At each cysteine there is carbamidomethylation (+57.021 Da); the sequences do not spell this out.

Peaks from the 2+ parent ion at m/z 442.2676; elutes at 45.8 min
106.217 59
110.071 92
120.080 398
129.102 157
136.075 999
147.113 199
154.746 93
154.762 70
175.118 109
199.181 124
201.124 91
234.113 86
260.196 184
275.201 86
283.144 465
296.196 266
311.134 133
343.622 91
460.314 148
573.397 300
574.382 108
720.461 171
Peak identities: 147.11 -> y1 | 260.20 -> y2 | 460.31 -> y4 | 573.40 -> y5 | 720.46 -> y6 | 311.13 -> b2 | 129.10 -> y1-H2O | 283.14 -> a2 | 201.12 -> int(LS) | 120.08 -> F immonium | 136.08 -> Y immonium
Top candidate: YFLSLIK
Match confidence: possible
Lower-ranked matches: YFLSLLK [possible]

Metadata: Taxon: Saccharomyces cerevisiae. Recorded for this sample: method: Orbitrap Fusion Lumos, C-terminal FLAG tag dataset. Proteins were digested with trypsin.